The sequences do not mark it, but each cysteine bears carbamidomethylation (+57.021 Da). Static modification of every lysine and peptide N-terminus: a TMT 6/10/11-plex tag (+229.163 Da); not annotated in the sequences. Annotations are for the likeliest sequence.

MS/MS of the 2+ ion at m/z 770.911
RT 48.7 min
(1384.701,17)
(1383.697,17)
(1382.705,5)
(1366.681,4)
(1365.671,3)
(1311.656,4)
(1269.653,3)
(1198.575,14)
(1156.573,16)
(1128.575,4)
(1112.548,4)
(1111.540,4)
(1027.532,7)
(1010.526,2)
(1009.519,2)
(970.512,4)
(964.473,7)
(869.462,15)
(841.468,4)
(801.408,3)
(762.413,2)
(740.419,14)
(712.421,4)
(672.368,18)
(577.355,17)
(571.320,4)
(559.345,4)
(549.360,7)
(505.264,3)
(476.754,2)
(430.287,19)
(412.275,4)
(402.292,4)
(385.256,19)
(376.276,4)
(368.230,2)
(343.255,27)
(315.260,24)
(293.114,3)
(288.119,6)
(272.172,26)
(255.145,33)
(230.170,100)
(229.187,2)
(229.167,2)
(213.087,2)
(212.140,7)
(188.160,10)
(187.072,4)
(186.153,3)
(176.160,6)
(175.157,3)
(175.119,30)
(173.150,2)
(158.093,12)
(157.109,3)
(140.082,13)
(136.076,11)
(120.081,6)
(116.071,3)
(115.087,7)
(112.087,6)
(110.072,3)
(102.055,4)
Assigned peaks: y_1 +R at 175.12 | y_2 +P at 272.17 | y_3 +I at 385.26 | y_5 +GE at 571.32 | y_6 +T at 672.37 | y_7 +E at 801.41 | y_8 +Y at 964.47 | y_9 +F at 1111.54 | y_10 +S at 1198.58 | b_1 +L at 343.26 | b_2 +S at 430.29 | b_3 +F at 577.36 | b_4 +Y at 740.42 | b_5 +E at 869.46 | b_6 +T at 970.51 | b_7 +G at 1027.53 | b_8 +E at 1156.57 | b_9 +I at 1269.65 | y_1-H2O at 157.11 | y_1-NH3 at 158.09 | y_2-NH3 at 255.15 | y_3-NH3 at 368.23 | b_2-H2O at 412.28 | b_3-H2O at 559.35 | b_7-H2O at 1009.52 | a_1 at 315.26 | a_2 at 402.29 | a_3 at 549.36 | a_4 at 712.42 | a_5 at 841.47 | a_8 at 1128.58 | int. GE at 187.07 | int. ETG at 288.12 | int. YE at 293.11 | immonium E at 102.06 | immonium R-NH3 at 112.09 | immonium F at 120.08 | immonium Y at 136.08 | whole tag at 230.17 | b_7-H2O 13C at 1010.53 | y_9 13C at 1112.55
Candidates:
#1 LSFYETGEIPR (prob. 90%)
Mods: only the fixed ones; Chemical formula: C68[13C]4H110N15[15N]O21; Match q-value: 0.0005; From protein: Nucleolar protein 56 (Nop56, Q9D6Z1); Position in protein: 405-415; Species: Mus musculus; Stretches of unproven order: none

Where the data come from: Origin (species): Mus musculus. Recorded for this sample: strain: C57BL/6 background; material: tibialis anterior muscle; health: mixed: healthy and Duchenne muscular dystrophy models; multiplexed genotypes: wild type, mdx, mdx52 (3 mice each); fraction: IEF fraction 47. The proteins had been digested by trypsin. Spectra from Q Exactive, fragmentation method HCD.